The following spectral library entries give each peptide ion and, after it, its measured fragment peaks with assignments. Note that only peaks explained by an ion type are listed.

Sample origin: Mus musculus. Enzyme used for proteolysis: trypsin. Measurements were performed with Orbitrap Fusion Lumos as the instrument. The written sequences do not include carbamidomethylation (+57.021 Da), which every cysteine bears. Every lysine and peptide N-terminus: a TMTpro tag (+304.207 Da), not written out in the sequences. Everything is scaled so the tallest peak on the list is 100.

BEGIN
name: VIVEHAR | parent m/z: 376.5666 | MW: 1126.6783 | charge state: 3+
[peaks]
110.071(14%) imm. H
112.087(1%) imm. R-NH3
158.092(3%) y1-NH3
175.119(16%) y1
192.111(3%) y3²⁺
229.129(2%) y2-NH3
246.156(9%) y2
247.627(1%) y4-H2O²⁺
305.214(100%) tag ion
320.135(2%) internal-EHA-H2O
338.146(2%) internal-EHA
366.175(2%) internal-VEH
366.188(4%) y3-NH3
383.215(14%) y3
404.283(51%) b1
489.372(2%) a2
494.247(3%) y4-H2O
495.230(1%) y4-NH3
512.257(13%) y4
517.366(17%) b2
611.325(9%) y5
616.435(2%) b3
724.408(4%) y6
END
Match confidence: 99%

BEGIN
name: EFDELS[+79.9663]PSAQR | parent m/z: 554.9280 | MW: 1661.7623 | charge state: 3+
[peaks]
120.080(26%) imm. F
157.097(3%) internal-PS-CO
158.092(3%) y1-NH3
167.081(10%) internal-PS-H2O
175.118(20%) y1
185.092(5%) internal-PS
217.081(3%) internal-DE-CO
245.076(6%) internal-DE
263.101(9%) internal-FD
286.151(8%) y2-NH3
303.177(9%) y2
305.214(16%) tag ion
357.188(4%) y3-NH3
370.706(4%) y7-H3PO4²⁺
374.214(19%) y3
406.262(11%) a1
434.256(65%) b1
443.235(5%) y4-H2O
444.220(3%) y4-NH3
461.246(62%) y4
522.268(5%) p-H3PO4³⁺
540.288(4%) y5-H2O
558.299(91%) y5
563.314(6%) b2-H2O
581.325(34%) b2
627.320(64%) y6-H3PO4
678.342(4%) b3-H2O
696.351(100%) b3
707.287(2%) y6-H2O
725.296(3%) y6
740.404(50%) y7-H3PO4
797.399(18%) a4
807.381(3%) b4-H2O
825.393(68%) b4
869.446(19%) y8-H3PO4
938.479(3%) b5
984.473(8%) y9-H3PO4
1007.499(10%) b6-H3PO4
1131.540(6%) y10-H3PO4
END
Match confidence: 99%

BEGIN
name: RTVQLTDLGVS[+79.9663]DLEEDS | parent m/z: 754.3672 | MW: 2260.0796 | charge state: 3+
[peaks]
199.071(2%) internal-TD-H2O
201.123(1%) internal-TV
203.066(5%) y2-H2O
217.081(2%) internal-TD
221.076(5%) y2
227.066(4%) internal-ED-H2O
241.081(6%) internal-EE-H2O
243.134(2%) internal-LE
245.076(3%) internal-ED
259.092(2%) internal-EE
305.214(3%) tag ion
332.108(2%) y3-H2O
350.119(1%) y3
451.790(2%) b5²⁺
502.315(2%) b6²⁺
635.875(2%) b9-H2O²⁺
772.460(1%) b4-NH3
789.489(4%) b4
874.578(3%) a5
902.573(1%) b5
1100.634(3%) b7-H2O
1118.647(71%) b7
1231.731(25%) b8
1288.753(58%) b9
1359.825(3%) a10
1387.821(8%) b10
1456.842(7%) b11-H3PO4
1571.869(100%) b12-H3PO4
1669.846(5%) b12
1684.952(10%) b13-H3PO4
1813.994(7%) b14-H3PO4
1943.037(1%) b15-H3PO4
END
Match confidence: 99%